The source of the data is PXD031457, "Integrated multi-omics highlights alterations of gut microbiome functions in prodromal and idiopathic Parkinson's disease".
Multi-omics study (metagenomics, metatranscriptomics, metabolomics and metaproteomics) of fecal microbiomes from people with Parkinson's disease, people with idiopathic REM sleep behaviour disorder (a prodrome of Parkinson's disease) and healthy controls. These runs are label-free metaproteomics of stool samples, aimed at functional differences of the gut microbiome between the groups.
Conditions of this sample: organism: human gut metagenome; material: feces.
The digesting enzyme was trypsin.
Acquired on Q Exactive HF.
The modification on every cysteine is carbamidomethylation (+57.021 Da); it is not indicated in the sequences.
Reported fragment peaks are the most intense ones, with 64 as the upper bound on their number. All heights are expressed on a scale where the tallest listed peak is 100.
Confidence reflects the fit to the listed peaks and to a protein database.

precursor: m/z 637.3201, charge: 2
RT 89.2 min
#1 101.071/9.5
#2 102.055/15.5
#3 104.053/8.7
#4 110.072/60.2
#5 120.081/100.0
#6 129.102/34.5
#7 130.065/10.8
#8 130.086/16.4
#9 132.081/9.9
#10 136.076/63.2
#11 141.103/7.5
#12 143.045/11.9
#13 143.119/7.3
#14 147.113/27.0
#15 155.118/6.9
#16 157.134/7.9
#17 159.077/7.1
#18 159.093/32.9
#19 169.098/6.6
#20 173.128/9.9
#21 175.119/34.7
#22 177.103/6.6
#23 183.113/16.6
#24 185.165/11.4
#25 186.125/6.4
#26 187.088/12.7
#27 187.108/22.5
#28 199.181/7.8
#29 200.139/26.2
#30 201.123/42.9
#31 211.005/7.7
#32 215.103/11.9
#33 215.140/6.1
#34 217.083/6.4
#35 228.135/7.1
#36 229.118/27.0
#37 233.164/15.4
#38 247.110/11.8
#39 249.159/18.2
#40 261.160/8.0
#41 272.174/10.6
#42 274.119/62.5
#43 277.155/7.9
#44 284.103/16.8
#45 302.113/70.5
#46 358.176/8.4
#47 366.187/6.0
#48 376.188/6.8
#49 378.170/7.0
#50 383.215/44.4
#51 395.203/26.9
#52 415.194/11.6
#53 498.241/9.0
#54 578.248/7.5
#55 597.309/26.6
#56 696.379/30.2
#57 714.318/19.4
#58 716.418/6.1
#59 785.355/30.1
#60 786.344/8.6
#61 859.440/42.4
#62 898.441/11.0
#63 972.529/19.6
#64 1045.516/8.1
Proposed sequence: DWLYVVDHAR - high, 99%
Modified residues: none; Precursor error: +0.4 ppm; Matched intensity: 47%; Cleavages seen: 7 of 9; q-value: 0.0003
Peak identities:
- immonium H, 110.072
- immonium Y, 136.076
- immonium W, 159.093
- y1, 175.119
- internal VD-28, 187.108
- internal VD, 215.103
- internal LY-28, 249.159
- a2, 274.119
- internal LY, 277.155
- b2-18, 284.103
- b2, 302.113
- y3-17, 366.187
- y3, 383.215
- b3, 415.194
- y4, 498.241
- y5, 597.309
- y6, 696.379
- y7, 859.440
- y8, 972.529